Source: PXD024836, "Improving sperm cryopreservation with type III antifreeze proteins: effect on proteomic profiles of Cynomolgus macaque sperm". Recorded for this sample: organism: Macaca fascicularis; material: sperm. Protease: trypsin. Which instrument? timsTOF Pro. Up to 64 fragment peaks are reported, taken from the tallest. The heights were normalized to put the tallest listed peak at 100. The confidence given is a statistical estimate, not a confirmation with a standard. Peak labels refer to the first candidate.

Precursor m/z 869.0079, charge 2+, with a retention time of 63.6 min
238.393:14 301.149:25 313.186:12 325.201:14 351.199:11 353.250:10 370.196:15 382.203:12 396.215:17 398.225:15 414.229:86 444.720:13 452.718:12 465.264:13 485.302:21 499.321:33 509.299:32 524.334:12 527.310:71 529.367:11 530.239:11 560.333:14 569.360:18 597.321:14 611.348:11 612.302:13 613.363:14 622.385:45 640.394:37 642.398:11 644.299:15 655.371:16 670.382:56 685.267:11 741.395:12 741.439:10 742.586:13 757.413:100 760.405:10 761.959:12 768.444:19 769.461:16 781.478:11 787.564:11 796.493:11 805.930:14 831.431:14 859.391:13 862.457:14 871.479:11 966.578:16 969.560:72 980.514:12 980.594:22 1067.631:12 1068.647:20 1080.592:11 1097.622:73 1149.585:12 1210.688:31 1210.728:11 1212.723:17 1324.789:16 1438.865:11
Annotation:
301.149 b3+
396.215 b4-H2O+
414.229 b4+
485.302 y4+
499.321 a5+
509.299 b5-H2O+
527.310 b5+
613.363 y5+
622.385 b6-H2O+
640.394 b6+
670.382 y6+
757.413 y7+
768.444 b7+
769.461 y14++
969.560 y9+
980.594 b9+
1067.631 b10+
1080.592 y10-NH3+
1097.622 y10+
1210.688 y11+
Peptide call: AQTLLIQVISGQQLPK (prob. 99%)
Chemical formula: C78H137N21O23 | Calculated mass: 1736.0196 Da | Precursor mass error: -10.6 ppm | Explained intensity: 58% | Bond coverage: 10 of 15 | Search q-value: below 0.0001